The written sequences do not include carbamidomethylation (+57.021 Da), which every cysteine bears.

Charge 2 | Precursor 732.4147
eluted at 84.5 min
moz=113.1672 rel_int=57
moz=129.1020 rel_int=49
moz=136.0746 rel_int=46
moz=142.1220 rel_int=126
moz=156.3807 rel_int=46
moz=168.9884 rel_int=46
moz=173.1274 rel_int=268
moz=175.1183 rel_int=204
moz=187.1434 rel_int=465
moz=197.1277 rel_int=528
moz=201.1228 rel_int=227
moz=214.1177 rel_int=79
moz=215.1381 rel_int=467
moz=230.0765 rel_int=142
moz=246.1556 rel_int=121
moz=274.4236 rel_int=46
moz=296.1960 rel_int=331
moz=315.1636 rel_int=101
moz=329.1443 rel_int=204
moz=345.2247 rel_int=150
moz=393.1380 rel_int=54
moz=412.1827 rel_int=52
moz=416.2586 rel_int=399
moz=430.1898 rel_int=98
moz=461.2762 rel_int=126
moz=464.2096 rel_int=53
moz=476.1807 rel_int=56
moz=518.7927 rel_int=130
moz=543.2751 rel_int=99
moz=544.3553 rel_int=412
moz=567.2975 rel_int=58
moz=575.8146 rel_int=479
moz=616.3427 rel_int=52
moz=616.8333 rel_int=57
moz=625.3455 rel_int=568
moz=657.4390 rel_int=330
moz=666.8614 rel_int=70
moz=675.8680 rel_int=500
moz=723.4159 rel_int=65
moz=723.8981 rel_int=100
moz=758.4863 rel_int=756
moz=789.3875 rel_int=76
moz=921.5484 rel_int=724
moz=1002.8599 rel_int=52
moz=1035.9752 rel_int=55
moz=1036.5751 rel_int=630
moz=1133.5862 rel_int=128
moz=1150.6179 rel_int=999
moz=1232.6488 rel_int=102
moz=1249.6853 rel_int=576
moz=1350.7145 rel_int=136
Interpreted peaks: {"y1": 175.1183, "y2": 246.1556, "y3": 345.2247, "y4": 416.2586, "y5": 544.3553, "y6": 657.4390, "y7": 758.4863, "y8": 921.5484, "y8++": 461.2762, "y9": 1036.5751, "y9++": 518.7927, "y10": 1150.6179, "y10++": 575.8146, "y11": 1249.6853, "y11++": 625.3455, "y12++": 675.8680, "b2": 215.1381, "b5": 543.2751, "y10-NH3": 1133.5862, "y10-NH3++": 567.2975, "y11-NH3": 1232.6488, "y11-H2O++": 616.3427, "y11-NH3++": 616.8333, "y12-H2O++": 666.8614, "b2-H2O": 197.1277, "b3-H2O": 296.1960, "a2": 187.1434, "parent-NH3++": 723.8981, "int TV-CO": 173.1274, "int TV": 201.1228, "int VN": 214.1177, "int ND": 230.0765, "int TVN": 315.1636, "int VND": 329.1443, "int NDY": 393.1380, "int TVND": 430.1898, "imm(Y)": 136.0746}
Call: ITVNDYTIKAVAR
Assignment confidence: confident
Not ruled out: nothing close
Mods: none
Theoretical neutral mass: 1462.8144 Da
Error: +0.3 ppm
Explained intensity: 92%
Bonds covered: 12 of 12
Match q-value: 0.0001

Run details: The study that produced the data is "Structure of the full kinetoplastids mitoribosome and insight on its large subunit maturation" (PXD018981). The study covers Leishmania tarentolae and Trypanosoma cruzi cruzi. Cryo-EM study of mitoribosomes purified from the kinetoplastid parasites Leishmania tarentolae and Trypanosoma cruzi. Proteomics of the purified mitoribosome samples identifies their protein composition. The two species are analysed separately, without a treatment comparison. Protease for the digest: trypsin. Instrument for these spectra: Q Exactive.